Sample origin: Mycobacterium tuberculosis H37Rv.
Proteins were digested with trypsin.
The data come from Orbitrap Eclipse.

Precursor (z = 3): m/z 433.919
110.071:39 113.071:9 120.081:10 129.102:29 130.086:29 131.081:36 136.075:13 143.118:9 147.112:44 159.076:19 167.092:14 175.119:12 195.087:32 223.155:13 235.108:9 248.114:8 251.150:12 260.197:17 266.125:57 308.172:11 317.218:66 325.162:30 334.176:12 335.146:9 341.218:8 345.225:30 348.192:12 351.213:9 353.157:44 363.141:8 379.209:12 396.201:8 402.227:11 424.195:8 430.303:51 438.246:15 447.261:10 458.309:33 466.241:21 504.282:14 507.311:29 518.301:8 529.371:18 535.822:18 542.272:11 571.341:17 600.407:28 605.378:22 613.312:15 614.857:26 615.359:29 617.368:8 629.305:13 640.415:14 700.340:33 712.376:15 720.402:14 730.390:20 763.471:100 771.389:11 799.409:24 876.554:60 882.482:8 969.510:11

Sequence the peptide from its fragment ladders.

Given a precursor m/z of 433.919 and a charge of 3+, the neutral mass equals 1298.735 Da.

From the C-terminus, the y series, with water plus one proton (19.018) as its origin:
y1 147.112: +128.094 = K
y2 260.197: +113.085 = L/I
y3 317.218: +57.021 = G
y4 430.303: +113.085 = L/I
y5 529.371: +99.068 = V
y6 600.407: +71.036 = A
y7 763.471: +163.064 = Y
y8 876.554: +113.083 = L/I
Difference between MH+ and the last y ion: 423.19 = a gap, not read here

b ladder from the N-terminus, baseline proton = 1.007:
b2 159.076: +158.069 = a gap, perhaps A + S, or G + T
b? 424.195: +265.119 = a gap, perhaps H + Q
b? 700.340: +276.145 = a gap, perhaps L/I + Y

Partial sequence: <158.069><265.119>LYAVLGLK. L = Leu or Ile.

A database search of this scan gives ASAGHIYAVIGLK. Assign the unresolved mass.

AS accounts for the 158.069 gap (calc. 158.069).
AGH accounts for the 265.119 gap (calc. 265.117).
Peptide mass: 1298.735 Da (calculated).

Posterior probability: 99%
Marked peaks:
763.471 → y7
317.218 → y3
876.554 → y8
266.125 → int(AGH)
430.303 → y4
353.157 → int(SAGH)
147.112 → y1
110.071 → immonium H
131.081 → a2
700.340 → b7
195.087 → int(GH)
507.311 → y9²⁺
129.102 → y1-H2O
130.086 → y1-NH3
615.359 → y12²⁺ isotope
600.407 → y6
614.857 → y12²⁺
159.076 → b2
529.371 → y5
535.822 → y10²⁺
571.341 → y11²⁺
260.197 → y2
167.092 → int(GH-CO)
223.155 → int(HI-CO)
136.075 → immonium Y
334.176 → int(YAV)
348.192 → int(IYA)
251.150 → int(HI)
379.209 → int(AGHI)
308.172 → int(GHI)
447.261 → int(IYAV)
235.108 → int(YA)
424.195 → b5
341.218 → int(AVIG)
396.201 → a5
Probably mixed in: M(ox)DFLGLR [z=2] - y1 175.119, y3 345.225, y4 458.309, y5 605.378, y6 720.402